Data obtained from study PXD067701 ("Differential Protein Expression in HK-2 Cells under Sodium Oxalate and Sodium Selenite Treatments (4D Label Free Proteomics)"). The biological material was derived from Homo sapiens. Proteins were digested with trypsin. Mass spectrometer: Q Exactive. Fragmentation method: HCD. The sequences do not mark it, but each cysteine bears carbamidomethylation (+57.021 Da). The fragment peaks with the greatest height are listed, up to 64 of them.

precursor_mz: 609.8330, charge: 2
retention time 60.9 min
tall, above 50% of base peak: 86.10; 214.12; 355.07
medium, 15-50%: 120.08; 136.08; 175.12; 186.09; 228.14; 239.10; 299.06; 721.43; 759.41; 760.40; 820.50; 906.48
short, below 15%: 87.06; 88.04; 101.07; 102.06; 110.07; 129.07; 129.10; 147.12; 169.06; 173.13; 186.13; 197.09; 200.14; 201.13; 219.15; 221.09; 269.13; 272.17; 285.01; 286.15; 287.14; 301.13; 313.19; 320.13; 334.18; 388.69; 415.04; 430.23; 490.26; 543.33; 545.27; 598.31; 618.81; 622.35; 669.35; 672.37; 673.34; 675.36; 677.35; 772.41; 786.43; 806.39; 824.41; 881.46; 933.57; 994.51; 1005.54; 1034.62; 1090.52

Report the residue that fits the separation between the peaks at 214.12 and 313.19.
The spacing comes out at 99.07. That corresponds to valine (V), residue mass 99.07.

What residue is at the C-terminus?
R, that is, arginine.

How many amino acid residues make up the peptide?
The peptide has 11 residues.

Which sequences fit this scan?
VNVFSELSAPR
Posterior probability: 90%

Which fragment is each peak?
86.10 -> L/I immonium, 87.06 -> N immonium, 102.06 -> E immonium, 120.08 -> F immonium, 175.12 -> y1, 186.13 -> a2, 197.09 -> b2-NH3, 214.12 -> b2, 272.17 -> y2, 313.19 -> b3, 334.18 -> internal VFS, 543.33 -> y5, 672.37 -> y6, 759.41 -> y7, 772.41 -> b7-NH3, 906.48 -> y8, 1005.54 -> y9

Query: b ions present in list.
b2 and b3.